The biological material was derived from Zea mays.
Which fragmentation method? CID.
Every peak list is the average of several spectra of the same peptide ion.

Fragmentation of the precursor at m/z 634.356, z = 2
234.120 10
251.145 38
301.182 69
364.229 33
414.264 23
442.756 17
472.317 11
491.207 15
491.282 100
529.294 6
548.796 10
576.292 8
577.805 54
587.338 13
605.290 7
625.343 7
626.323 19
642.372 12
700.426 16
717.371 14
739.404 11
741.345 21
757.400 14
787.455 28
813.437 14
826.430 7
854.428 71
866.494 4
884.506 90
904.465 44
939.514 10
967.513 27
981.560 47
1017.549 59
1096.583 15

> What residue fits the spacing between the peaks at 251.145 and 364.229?
That is a gap of 113.084, so it matches leucine or isoleucine (L/I) (residue mass 113.084).

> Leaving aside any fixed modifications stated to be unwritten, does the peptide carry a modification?
The answer is no.

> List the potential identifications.
IHLFDIDIPGK
Match confidence: very strong, 99%
Next best: none found

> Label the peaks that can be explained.
854.428 [b7]; 301.182 [y3]; 1017.549 [y9]; 577.805 [y10²⁺]; 904.465 [y8]; 251.145 [b2]; 364.229 [b3]; 967.513 [b8]; 414.264 [y4]; 626.323 [b5]; 491.207 [FDID internal]; 757.400 [y7]; 642.372 [y6]; 739.404 [b6]; 939.514 [a8]; 826.430 [a7]; 625.343 [parent-H2O²⁺]; 529.294 [y5]

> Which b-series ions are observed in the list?
b2, b3, b5, b6, b7 and b8.